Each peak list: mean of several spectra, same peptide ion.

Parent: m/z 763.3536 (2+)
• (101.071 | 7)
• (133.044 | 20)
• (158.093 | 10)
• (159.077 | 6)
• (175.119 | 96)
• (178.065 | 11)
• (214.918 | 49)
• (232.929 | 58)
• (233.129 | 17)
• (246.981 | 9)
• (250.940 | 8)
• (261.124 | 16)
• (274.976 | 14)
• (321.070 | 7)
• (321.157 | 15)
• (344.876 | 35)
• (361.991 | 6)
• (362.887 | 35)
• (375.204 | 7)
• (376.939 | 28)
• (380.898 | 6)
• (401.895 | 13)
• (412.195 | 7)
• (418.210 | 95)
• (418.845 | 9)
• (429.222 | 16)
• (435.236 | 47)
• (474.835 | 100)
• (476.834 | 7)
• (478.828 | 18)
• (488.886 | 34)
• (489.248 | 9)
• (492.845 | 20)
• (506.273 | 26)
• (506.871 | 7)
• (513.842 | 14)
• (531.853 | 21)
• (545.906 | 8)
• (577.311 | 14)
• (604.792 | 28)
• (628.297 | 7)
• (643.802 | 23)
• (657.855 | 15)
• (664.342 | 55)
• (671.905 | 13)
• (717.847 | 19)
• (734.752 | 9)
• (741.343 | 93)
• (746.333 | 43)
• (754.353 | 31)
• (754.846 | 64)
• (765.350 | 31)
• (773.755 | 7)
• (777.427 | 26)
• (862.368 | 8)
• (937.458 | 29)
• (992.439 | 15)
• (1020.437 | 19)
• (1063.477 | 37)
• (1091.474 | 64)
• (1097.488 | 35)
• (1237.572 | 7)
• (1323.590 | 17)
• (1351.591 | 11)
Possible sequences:
#1 TGNRC(cam)C(cam)ISAAPYR (prob. 99%)
PTMs: carbamidomethylation on C5 and carbamidomethylation on C6 | Calculated monoisotopic mass: 1524.6926 Da | Matched intensity: 50% | Cleavages seen: 9 of 12 | Taxon: Homo sapiens
Annotated peaks:
175.119 → y1
435.236 → y3
506.273 → y4
577.311 → y5
664.342 → y6
777.427 → y7
937.458 → y8
1097.488 → y9
159.077 → b2
429.222 → b4
862.368 → b7
1020.437 → b9
1091.474 → b10
1351.591 → b12
158.093 → y1-NH3
321.157 → y2-NH3
418.210 → y3-NH3
489.248 → y4-NH3
412.195 → b4-NH3
992.439 → a9
1063.477 → a10
1323.590 → a12
754.353 → precursor-H2O²⁺
754.846 → precursor-NH3²⁺
233.129 → internal PY-CO
261.124 → internal PY
321.070 → internal C(cam)C(cam)
133.044 → imm(C(cam))

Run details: This one is from Homo sapiens. Fragmentation = HCD.